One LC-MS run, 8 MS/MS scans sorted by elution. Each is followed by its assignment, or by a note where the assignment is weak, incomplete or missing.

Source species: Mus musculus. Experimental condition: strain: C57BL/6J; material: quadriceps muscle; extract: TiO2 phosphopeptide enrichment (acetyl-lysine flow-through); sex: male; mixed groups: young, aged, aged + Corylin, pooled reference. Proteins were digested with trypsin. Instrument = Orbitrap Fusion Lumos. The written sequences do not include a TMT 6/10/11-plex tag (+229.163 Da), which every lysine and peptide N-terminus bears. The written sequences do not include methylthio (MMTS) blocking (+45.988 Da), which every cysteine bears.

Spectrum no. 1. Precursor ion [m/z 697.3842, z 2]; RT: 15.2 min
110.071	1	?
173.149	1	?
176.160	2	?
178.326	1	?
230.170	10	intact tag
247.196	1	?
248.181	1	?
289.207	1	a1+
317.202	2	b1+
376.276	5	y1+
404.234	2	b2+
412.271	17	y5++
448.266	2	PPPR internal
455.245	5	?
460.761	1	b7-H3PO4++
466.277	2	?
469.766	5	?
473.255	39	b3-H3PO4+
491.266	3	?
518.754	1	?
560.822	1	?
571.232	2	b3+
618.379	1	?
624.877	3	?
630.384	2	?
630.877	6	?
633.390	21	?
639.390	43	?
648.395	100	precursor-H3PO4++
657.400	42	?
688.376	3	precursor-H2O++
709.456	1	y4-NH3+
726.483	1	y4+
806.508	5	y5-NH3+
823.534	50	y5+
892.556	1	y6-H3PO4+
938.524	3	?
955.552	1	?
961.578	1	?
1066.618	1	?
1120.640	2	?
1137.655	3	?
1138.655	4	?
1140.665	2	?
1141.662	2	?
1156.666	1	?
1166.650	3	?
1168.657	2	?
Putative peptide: SSS[Phospho]PPPRK
Conf.: probable, 95%
Lower-ranked matches: n/a

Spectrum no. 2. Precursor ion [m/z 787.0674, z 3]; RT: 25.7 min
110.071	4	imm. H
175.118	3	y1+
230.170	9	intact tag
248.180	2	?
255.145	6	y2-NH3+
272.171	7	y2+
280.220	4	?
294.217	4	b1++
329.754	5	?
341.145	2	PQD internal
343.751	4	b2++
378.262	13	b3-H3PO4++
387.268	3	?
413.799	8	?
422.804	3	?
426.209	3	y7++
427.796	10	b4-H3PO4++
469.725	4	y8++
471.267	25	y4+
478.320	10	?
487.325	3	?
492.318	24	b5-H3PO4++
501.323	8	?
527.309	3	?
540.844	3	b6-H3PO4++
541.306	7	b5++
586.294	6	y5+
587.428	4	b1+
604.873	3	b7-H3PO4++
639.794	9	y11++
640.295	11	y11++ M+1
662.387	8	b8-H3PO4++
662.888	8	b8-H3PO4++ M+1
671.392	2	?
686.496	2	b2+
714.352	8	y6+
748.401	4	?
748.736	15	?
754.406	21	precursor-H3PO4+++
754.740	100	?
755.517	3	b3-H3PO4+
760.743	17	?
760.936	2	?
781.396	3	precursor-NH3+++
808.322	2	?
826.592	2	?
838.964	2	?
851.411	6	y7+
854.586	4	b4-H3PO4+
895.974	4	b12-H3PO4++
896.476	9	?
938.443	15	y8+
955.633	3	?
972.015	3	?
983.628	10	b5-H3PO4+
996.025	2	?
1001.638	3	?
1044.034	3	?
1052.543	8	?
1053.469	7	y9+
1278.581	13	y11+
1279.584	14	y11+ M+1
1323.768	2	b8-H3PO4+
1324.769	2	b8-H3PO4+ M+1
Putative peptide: KVS[Phospho]VEPQDSHQDAQPR
Conf.: secure, 99%
Lower-ranked matches: n/a

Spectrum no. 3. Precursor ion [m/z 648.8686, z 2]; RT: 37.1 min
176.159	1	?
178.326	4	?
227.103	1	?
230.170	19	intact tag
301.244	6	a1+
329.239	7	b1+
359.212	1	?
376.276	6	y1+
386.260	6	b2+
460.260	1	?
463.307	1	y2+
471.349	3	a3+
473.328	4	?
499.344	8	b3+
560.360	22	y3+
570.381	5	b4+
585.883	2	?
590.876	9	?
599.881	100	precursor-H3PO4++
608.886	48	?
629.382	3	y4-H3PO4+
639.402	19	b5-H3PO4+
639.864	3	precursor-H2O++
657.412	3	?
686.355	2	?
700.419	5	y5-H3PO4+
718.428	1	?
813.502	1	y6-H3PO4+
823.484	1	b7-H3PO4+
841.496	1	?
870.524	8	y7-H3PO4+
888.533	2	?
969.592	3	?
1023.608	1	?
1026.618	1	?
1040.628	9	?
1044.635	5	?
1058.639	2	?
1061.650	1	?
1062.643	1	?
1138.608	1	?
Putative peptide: VGLAS[Phospho]PSK
Conf.: secure, 99%
Lower-ranked matches: n/a

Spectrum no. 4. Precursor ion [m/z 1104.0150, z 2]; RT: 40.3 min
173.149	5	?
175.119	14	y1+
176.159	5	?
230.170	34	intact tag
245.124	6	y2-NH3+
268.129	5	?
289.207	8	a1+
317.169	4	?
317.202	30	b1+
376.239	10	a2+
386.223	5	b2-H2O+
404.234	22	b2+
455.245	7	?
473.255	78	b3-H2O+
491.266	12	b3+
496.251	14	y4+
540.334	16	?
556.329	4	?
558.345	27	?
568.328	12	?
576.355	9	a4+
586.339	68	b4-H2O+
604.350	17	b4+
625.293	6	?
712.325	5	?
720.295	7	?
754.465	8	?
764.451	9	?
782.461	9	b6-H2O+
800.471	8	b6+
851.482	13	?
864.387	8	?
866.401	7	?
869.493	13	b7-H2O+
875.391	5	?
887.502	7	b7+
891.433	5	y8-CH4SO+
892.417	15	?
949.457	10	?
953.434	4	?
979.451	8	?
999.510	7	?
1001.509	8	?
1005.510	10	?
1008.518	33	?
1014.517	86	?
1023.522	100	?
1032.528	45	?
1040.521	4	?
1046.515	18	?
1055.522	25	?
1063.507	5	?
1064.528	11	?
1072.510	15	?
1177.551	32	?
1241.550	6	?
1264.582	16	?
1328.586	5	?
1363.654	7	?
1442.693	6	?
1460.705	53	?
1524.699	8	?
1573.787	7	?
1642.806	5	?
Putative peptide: SSSLPVSPTS[Phospho]PM[Oxidation]SQYASR
Conf.: uncertain, 45%
Lower-ranked matches: SSSLPVS[Phospho]PTSPM[Oxidation]SQYASR (outside chance, 25%); SSSLPVSPT[Phospho]SPM[Oxidation]SQYASR (outside chance, 10%); SSSLPVSPTSPM[Oxidation]S[Phospho]QYASR (outside chance, 10%)

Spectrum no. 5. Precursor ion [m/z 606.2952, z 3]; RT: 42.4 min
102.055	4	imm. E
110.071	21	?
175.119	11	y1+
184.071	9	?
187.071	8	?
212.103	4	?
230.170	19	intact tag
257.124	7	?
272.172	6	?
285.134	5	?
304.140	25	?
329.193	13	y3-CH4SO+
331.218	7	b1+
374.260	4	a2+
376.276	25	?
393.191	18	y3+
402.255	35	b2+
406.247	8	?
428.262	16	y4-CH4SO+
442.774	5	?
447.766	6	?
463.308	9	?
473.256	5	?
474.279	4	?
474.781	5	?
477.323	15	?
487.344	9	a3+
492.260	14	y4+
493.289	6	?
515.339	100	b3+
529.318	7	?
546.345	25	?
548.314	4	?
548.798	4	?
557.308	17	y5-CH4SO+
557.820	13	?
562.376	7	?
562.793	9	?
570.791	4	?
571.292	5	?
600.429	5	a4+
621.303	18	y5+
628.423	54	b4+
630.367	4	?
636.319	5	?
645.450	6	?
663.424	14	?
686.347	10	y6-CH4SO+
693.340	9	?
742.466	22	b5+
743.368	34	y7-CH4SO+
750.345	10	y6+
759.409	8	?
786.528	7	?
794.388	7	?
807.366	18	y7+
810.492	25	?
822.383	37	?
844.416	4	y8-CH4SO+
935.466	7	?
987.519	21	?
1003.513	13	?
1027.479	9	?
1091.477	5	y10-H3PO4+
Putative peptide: TALINS[Phospho]TGEEVAM[Oxidation]R
Conf.: favoured, 80%
Lower-ranked matches: TALINST[Phospho]GEEVAM[Oxidation]R (outside chance, 20%)

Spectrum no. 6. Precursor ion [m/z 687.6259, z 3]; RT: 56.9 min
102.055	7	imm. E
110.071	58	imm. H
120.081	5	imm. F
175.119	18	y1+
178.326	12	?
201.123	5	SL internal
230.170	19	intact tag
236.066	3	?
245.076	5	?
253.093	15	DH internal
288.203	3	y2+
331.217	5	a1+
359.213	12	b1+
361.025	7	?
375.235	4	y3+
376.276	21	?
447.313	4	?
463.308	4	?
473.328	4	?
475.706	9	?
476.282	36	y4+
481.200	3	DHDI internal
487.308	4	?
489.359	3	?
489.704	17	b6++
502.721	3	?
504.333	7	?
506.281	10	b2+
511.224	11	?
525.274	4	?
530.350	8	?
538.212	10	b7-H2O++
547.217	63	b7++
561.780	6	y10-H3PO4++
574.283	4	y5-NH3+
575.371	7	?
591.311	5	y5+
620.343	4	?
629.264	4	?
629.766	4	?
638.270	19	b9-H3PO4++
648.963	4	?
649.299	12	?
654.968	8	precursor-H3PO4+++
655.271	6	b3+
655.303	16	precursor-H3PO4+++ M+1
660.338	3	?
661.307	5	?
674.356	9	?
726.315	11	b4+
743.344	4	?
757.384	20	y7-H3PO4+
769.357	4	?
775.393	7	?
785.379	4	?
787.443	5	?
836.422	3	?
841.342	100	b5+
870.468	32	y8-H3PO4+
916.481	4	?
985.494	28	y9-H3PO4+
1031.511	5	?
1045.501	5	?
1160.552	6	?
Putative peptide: EFCADHDIS[Phospho]PDTSLR
Conf.: secure, 99%
Lower-ranked matches: n/a

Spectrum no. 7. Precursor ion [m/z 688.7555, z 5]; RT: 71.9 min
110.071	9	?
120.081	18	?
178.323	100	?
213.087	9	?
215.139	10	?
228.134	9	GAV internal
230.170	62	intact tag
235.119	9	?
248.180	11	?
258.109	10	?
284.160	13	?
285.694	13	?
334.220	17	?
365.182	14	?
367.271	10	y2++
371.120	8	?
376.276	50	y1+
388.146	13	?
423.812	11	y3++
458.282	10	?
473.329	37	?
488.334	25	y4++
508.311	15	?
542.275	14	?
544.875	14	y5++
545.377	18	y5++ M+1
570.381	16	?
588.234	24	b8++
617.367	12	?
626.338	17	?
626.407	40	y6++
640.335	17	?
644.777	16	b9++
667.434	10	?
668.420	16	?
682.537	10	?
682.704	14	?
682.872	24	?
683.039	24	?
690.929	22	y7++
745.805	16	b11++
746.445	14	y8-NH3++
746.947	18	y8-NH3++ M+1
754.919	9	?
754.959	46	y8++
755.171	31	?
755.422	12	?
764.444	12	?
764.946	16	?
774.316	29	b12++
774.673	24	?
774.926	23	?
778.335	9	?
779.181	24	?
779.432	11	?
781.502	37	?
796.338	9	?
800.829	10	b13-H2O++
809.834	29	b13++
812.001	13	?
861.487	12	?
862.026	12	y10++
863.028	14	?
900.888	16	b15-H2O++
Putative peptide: ARSM[Oxidation]DSS[Phospho]DLSDGAVTLQEYLELKK
Conf.: outside chance, 35%
Lower-ranked matches: ARSM[Oxidation]DS[Phospho]SDLSDGAVTLQEYLELKK (outside chance, 35%); ARS[Phospho]M[Oxidation]DSSDLSDGAVTLQEYLELKK (outside chance, 20%)

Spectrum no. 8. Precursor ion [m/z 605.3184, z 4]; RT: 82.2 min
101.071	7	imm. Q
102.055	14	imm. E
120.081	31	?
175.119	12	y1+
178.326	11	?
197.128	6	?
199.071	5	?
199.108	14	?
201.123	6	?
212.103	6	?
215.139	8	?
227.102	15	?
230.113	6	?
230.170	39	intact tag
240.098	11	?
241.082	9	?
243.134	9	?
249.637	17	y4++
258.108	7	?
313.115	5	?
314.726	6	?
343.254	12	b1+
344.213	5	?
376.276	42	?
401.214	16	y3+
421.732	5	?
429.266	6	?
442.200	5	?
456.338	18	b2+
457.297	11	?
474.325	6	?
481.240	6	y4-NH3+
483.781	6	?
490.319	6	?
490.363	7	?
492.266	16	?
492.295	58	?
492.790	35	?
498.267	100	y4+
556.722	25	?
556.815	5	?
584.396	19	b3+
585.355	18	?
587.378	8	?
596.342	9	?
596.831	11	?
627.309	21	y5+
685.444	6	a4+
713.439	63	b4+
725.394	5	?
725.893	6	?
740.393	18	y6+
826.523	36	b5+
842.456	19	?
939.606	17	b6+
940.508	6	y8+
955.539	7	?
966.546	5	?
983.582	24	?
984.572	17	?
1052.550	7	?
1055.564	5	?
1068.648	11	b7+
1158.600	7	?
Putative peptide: LLQEILENS[Phospho]ESLLEPPER
Conf.: favoured, 80%
Lower-ranked matches: LLQEILENSES[Phospho]LLEPPER (outside chance, 10%)